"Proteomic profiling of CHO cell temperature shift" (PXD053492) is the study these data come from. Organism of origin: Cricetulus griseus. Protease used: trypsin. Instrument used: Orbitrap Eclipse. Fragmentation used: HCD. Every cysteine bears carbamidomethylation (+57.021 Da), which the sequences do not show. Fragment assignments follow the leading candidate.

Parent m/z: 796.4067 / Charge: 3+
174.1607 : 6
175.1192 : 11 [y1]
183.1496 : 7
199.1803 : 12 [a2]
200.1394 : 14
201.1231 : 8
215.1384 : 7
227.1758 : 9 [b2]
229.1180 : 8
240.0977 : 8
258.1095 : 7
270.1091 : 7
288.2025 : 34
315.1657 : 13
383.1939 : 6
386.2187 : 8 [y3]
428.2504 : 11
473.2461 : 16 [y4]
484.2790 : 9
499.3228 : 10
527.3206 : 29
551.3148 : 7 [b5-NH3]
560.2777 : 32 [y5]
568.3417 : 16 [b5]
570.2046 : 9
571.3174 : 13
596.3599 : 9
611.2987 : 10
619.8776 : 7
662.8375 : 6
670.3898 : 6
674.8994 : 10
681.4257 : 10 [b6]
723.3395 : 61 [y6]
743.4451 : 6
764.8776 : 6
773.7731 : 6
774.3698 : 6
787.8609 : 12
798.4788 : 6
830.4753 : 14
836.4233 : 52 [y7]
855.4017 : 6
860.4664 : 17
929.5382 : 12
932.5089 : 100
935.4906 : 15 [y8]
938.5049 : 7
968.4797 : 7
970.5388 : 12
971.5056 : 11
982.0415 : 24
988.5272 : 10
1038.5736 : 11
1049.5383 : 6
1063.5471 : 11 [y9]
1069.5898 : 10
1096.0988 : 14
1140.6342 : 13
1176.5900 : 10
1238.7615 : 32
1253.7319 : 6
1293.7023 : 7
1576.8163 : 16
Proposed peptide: LLQNVLEQEQEQVLYSSPNR - high
Mods: none | Monoisotopic mass: 2386.2129 Da | Error: -6.1 ppm | Matched intensity: 29% | From protein: Nesprin-1 (Syne1, A0A9J7K3N8) | Position in protein: 6301-6320 | Taxon: Cricetulus griseus | Neutral mass: 2386.198 Da